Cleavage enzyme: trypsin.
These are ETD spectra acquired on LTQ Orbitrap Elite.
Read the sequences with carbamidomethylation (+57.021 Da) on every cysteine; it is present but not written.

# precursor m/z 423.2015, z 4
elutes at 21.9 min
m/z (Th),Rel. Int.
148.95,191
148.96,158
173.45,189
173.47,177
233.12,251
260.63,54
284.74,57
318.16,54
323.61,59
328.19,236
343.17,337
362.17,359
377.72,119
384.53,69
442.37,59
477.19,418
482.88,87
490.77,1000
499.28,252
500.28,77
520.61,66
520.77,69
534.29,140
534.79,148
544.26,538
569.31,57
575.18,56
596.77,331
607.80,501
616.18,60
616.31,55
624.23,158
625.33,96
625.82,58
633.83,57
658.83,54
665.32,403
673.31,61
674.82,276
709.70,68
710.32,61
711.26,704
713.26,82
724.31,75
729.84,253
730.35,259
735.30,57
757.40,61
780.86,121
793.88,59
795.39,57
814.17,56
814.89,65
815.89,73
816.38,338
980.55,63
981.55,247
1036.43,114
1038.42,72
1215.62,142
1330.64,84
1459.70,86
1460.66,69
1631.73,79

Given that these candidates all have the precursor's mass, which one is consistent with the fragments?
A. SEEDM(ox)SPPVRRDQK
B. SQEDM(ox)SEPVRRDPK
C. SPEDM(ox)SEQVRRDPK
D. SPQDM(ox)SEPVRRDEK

(B)
Matching the c and z ions to the spectrum gives 2 for A, 20 for B, 9 for C and 3 for D.

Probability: 0.99
Annotated peaks: [(343.17, "z3"), (499.28, "z4"), (328.19, "z5(2+)"), (377.72, "z6(2+)"), (980.55, "z8"), (490.77, "z8(2+)"), (534.29, "z9(2+)"), (607.80, "z10(2+)"), (665.32, "z11(2+)"), (729.84, "z12(2+)"), (793.88, "z13(2+)"), (233.12, "c2"), (362.17, "c3"), (477.19, "c4"), (624.23, "c5"), (711.26, "c6"), (1036.43, "c9"), (596.77, "c10(2+)"), (674.82, "c11(2+)"), (780.86, "c13(2+)"), (981.55, "z8+H"), (1215.62, "z10+H"), (1330.64, "z11+H"), (534.79, "z9(2+) 13C"), (730.35, "z12(2+) 13C")]